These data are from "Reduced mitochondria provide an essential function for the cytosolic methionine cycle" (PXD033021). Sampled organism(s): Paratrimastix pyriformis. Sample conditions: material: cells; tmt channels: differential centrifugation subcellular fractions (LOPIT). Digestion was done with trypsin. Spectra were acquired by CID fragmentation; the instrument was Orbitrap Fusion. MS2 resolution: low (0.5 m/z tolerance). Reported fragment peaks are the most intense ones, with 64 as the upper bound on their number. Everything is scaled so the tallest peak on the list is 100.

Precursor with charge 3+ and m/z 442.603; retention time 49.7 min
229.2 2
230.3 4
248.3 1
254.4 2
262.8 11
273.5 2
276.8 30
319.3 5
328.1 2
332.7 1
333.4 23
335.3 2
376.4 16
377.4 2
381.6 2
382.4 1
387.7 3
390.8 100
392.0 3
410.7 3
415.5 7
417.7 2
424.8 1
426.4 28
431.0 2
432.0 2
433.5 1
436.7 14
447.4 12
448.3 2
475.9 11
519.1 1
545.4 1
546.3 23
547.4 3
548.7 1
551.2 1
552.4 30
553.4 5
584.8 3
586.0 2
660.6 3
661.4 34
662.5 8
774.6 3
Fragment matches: 276.8: b3++, 333.4: b4++, 376.4: y1, 377.4: y1 13C, 390.8: b5++, 436.7: p-H2O+++, 447.4: y2, 448.3: y2 13C, 475.9: b7++, 546.3: y3, 547.4: y3 13C, 552.4: b3, 553.4: b3 13C, 661.4: y4, 662.5: y4 13C, 774.6: y5
Proposed peptides:
- [+229.1629]-GQHLDVAK[+229.1629] [99%]
Modified residues: a TMT 6/10/11-plex tag on the N-terminus and a TMT 6/10/11-plex tag on K8; Elemental formula: C53[13C]8H102N14[15N]2O16; Calculated monoisotopic mass: 1324.7869 Da; Intensity explained: 76%; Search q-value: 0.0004; Source protein: Uncharacterized protein (PAPYR_2411, A0ABQ8UX57); Protein positions: 327-334; Measured neutral mass: 1324.787 Da; Residues the ladder does not order: G1-H3